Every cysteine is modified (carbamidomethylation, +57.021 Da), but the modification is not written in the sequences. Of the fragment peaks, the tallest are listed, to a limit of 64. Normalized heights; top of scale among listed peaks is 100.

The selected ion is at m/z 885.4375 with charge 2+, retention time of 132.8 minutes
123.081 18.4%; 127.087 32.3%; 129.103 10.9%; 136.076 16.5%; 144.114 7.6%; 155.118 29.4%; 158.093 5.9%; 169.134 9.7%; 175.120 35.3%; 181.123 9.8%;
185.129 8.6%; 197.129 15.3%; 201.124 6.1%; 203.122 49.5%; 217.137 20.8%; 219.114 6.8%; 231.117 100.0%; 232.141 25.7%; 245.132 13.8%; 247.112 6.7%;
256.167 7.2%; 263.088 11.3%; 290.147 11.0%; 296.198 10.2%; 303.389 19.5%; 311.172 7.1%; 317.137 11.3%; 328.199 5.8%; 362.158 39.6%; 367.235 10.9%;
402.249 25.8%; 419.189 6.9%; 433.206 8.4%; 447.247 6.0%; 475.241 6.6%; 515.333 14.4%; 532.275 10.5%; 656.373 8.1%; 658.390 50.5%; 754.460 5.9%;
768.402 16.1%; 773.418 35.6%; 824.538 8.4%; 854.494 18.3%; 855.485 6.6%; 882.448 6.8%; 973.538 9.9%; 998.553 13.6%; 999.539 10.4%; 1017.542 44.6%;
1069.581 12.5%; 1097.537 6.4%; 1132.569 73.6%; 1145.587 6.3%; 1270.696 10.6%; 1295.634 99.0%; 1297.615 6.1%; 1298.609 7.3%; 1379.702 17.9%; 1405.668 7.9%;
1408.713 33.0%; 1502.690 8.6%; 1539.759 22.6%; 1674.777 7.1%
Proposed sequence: VMMLYDMLDE[Methyl]LGIGR 0.90
Theoretical neutral mass: 1768.8562 Da; Intensity explained: 62%; Protein: Hydrogenase iron-sulfur subunit (vhcD, A0A2L1C8B3); Residues: 86-100; Organism: Methanococcus maripaludis; Neutral mass: 1768.860 Da
Matched peaks:
123.081 18.4% = ?; 127.087 32.3% = ?; 129.103 10.9% = ?; 136.076 16.5% = Imm-Y; 144.114 7.6% = ?; 155.118 29.4% = ?; 158.093 5.9% = y1-NH3; 169.134 9.7% = ?; 175.120 35.3% = y1; 181.123 9.8% = ?;
185.129 8.6% = ?; 197.129 15.3% = ?; 201.124 6.1% = ?; 203.122 49.5% = a2; 217.137 20.8% = ML-CO internal; 219.114 6.8% = ?; 231.117 100.0% = b2; 232.141 25.7% = y2; 245.132 13.8% = ML internal; 247.112 6.7% = ?;
256.167 7.2% = ?; 263.088 11.3% = MM internal; 290.147 11.0% = ?; 296.198 10.2% = ?; 303.389 19.5% = ?; 311.172 7.1% = ?; 317.137 11.3% = ?; 328.199 5.8% = y3-NH3; 362.158 39.6% = b3; 367.235 10.9% = ?;
402.249 25.8% = y4; 419.189 6.9% = ?; 433.206 8.4% = ?; 447.247 6.0% = a4; 475.241 6.6% = b4; 515.333 14.4% = y5; 532.275 10.5% = ?; 656.373 8.1% = ?; 658.390 50.5% = y6; 754.460 5.9% = ?;
768.402 16.1% = ?; 773.418 35.6% = y7; 824.538 8.4% = ?; 854.494 18.3% = ?; 855.485 6.6% = ?; 882.448 6.8% = ?; 973.538 9.9% = ?; 998.553 13.6% = ?; 999.539 10.4% = y9-H2O; 1017.542 44.6% = y9;
1069.581 12.5% = ?; 1097.537 6.4% = ?; 1132.569 73.6% = y10; 1145.587 6.3% = ?; 1270.696 10.6% = ?; 1295.634 99.0% = y11; 1297.615 6.1% = ?; 1298.609 7.3% = ?; 1379.702 17.9% = ?; 1405.668 7.9% = ?;
1408.713 33.0% = y12; 1502.690 8.6% = ?; 1539.759 22.6% = y13; 1674.777 7.1% = ?

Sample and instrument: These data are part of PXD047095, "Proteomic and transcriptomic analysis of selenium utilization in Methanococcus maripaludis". Origin (species): Methanococcus maripaludis. Experimental condition: strain: JJ (DSM 2067); genome: CP026606; material: cells; medium: McSe medium. Protease used: trypsin. Mass spectrometer: Q Exactive. Fragmentation method: HCD.